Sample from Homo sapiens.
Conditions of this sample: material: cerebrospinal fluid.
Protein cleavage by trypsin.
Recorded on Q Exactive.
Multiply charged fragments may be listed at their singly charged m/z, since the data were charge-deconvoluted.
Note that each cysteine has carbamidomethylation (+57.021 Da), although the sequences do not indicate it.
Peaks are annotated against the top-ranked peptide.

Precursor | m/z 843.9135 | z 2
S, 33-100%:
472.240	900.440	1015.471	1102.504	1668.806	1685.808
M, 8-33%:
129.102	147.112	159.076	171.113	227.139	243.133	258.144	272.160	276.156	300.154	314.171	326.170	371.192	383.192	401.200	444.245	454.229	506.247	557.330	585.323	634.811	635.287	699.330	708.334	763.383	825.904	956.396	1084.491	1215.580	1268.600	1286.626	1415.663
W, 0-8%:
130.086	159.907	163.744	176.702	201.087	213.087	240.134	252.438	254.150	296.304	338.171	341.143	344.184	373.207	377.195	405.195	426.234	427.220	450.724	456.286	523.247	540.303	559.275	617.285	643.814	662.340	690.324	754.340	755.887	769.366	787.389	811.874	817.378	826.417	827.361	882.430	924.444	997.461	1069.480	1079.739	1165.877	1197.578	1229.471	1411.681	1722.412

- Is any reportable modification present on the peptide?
  Yes, it carries deamidation on N8.

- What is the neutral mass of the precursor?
  1685.812 Da = 2 × (m/z − 1.00728).

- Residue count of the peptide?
  The peptide has 15 residues.

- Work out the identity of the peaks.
  147.112 -> y1 +K, 276.156 -> y2 +E, 405.195 -> y3 +E, 506.247 -> y4 +T, 635.287 -> y5 +E, 763.383 -> y6 +K, 900.440 -> y7 +H, 450.724 -> y7^2, 1015.471 -> y8 +N[Deamidated], 1102.504 -> y9 +S, 1215.580 -> y10 +I, 1286.626 -> y11 +A, 643.814 -> y11^2, 1415.663 -> y12 +E, 708.334 -> y12^2, 159.076 -> b2 +TG, 272.160 -> b3 +L, 401.200 -> b4 +E, 472.240 -> b5 +A, 585.323 -> b6 +I, 787.389 -> b8 +SN[Deamidated], 924.444 -> b9 +H, 1411.681 -> b13, 129.102 -> y1-H2O, 130.086 -> y1-NH3, 258.144 -> y2-H2O, 617.285 -> y5-H2O, 882.430 -> y7-H2O, 997.461 -> y8-H2O, 1084.491 -> y9-H2O, 1197.578 -> y10-H2O, 1268.600 -> y11-H2O, 634.811 -> y11-H2O^2, 699.330 -> y12-H2O^2, 254.150 -> b3-H2O, 383.192 -> b4-H2O, 454.229 -> b5-H2O, 769.366 -> b8-H2O, 373.207 -> a4, 444.245 -> a5, 557.330 -> a6, 171.113 -> internal GL, 201.087 -> internal EA, 243.133 -> internal LE, 300.154 -> internal GLE, 314.171 -> internal LEA, 371.192 -> internal GLEA

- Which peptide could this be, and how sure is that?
  TGLEAISN[Deamidated]HKETEEK [0.99]

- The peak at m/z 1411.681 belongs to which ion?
  You are looking at b13 at m/z 1411.681, which corresponds to the first 13 residues (TGLEAISNHKETE), charge 1+.

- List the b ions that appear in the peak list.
  b2, b3, b4, b5, b6, b8, b9 and b13.

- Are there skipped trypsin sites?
  1 altogether: after K10.

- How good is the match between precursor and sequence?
  The theoretical m/z is 843.9127, which gives an error of +1.0 ppm.